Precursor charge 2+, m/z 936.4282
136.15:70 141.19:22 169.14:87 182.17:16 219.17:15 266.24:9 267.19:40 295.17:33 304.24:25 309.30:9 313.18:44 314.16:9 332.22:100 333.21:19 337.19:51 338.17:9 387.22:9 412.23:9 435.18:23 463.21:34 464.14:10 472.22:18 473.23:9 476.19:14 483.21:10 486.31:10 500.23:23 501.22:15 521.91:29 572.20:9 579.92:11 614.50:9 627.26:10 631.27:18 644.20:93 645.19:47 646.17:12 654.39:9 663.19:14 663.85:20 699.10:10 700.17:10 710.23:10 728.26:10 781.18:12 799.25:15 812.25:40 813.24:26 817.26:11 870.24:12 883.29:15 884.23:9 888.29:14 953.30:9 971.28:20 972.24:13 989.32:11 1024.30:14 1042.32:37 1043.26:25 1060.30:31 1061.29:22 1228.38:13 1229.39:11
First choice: VGASDAGSTAATAPAPAYMY
P(correct): 0.99
Chemical formula: C81H122N20O29S; Theoretical neutral mass: 1870.8407 Da; Mass error: +0.6 ppm; Intensity explained: 41%; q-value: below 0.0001; Protein: Integrator complex subunit 14 (IntS14, Q9VPY0); Residues whose order the peaks leave open: V1-A10, P14-A15, P16-A17, M19-Y20
What each peak is: 313.18 y2+, 476.19 y3+, 644.20 y5+, 812.25 y7+, 883.29 y8+, 817.26 b10+, 888.29 b11+, 989.32 b12+, 1060.30 b13+, 1228.38 b15+, 483.21 b6-H2O+, 627.26 b8-H2O+, 728.26 b9-H2O+, 799.25 b10-H2O+, 870.24 b11-H2O+, 971.28 b12-H2O+, 1042.32 b13-H2O+, 136.15 imm(Y), 813.24 y7+ iso1, 884.23 y8+ iso1, 972.24 b12-H2O+ iso1, 1043.26 b13-H2O+ iso1, 1061.29 b13+ iso1, 1229.39 b15+ iso1

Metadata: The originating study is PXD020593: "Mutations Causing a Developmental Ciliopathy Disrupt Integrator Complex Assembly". Species listed for the study: Drosophila melanogaster and Homo sapiens. Recorded for this sample: strain: S2. The digestion used trypsin. Instrument used: Orbitrap Fusion. Expect fragment mass errors of up to 0.5 m/z.